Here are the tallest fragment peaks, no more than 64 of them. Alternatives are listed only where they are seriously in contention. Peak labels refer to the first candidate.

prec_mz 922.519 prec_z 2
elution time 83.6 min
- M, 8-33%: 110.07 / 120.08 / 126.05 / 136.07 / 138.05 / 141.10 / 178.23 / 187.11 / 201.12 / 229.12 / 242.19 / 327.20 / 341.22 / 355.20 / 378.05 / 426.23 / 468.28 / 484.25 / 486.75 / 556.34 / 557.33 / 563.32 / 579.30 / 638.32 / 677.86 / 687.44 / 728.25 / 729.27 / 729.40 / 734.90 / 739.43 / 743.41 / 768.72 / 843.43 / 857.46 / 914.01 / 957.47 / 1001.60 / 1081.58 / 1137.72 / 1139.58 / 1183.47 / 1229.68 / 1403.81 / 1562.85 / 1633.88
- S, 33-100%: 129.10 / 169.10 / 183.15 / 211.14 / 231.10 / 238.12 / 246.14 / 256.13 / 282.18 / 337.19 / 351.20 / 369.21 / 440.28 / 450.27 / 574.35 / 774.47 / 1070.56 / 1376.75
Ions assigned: 246.14 y2, 574.35 y5, 687.44 y6, 774.47 y7, 1001.60 y9, 1229.68 y11, 1376.75 y12, 1562.85 y14, 1633.88 y15, 211.14 b2, 282.18 b3, 369.21 b4, 468.28 b5, 729.40 b7, 843.43 b8, 1070.56 b10, 743.41 b14++, 229.12 y2-NH3, 341.22 y3-H2O, 556.34 y5-H2O, 557.33 y5-NH3, 857.46 y16-NH3++, 351.20 b4-H2O, 450.27 b5-H2O, 1139.58 b11-H2O, 734.90 b14-NH3++, 183.15 a2, 440.28 a5, 914.01 parent-NH3++, 141.10 internal PA-CO, 169.10 internal PA, 187.11 internal SV, 201.12 internal SL, 238.12 internal PAS-H2O, 242.19 internal LK, 256.13 internal PAS, 355.20 internal PASV, 120.08 F immonium
Proposed peptides:
- LPASVFNNQVSLKSLNL [99%]
Theoretical neutral mass: 1843.0203 Da; Matched intensity: 65%; Protein match: Toll-like receptor 3 (TLR3, O15455); Organism: Homo sapiens; Neutral mass: 1843.023 Da; Stretches of unproven order: L1-P2, Q9-V10, K13-S14, N16-L17

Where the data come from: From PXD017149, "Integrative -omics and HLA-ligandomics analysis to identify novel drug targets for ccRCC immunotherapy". The sample comes from Homo sapiens. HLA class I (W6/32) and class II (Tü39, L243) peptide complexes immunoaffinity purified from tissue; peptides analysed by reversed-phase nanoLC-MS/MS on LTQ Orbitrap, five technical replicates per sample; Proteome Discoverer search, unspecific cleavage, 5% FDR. The peptides went into the measurement without being digested by a protease. Spectra from LTQ Orbitrap, fragmentation method HCD.